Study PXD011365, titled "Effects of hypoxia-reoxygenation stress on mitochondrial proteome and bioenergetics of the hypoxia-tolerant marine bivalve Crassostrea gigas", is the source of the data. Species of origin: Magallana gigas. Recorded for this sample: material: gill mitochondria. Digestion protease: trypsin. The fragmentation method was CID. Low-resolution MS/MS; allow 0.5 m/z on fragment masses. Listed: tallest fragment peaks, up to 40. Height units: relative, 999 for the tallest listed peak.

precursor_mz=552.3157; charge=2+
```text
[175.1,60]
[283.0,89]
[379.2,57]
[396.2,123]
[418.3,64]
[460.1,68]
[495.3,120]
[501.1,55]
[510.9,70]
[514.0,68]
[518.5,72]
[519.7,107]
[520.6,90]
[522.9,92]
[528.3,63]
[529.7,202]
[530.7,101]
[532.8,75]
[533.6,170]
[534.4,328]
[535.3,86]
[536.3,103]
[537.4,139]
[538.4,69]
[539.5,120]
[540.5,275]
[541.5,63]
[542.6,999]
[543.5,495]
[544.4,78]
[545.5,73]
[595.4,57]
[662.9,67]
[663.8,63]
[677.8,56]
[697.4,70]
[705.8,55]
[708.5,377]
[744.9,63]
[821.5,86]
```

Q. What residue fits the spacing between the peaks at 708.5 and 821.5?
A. Observed 113.0, residue mass 113.1, matched to leucine or isoleucine (L/I).

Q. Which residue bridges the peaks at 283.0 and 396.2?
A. Observed difference: 113.2. Matching residue: leucine or isoleucine (L/I). Residue mass: 113.1.

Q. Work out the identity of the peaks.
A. 175.1 y(1) | 283.0 b(3) | 379.2 b(4)-17 | 396.2 b(4) | 460.1 y(4) | 495.3 y(9)^2 | 697.4 b(7)-18 | 708.5 y(6) | 821.5 y(7)

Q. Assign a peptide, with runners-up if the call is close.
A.
- NPAIFTAITR (99%)

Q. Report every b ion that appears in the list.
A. b3 and b4.

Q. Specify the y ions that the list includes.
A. y1, y4, y6, y7 and y9.

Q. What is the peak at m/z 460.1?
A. m/z 460.1 is due to y(4), that is, the last 4 residues (AITR), charge 1+.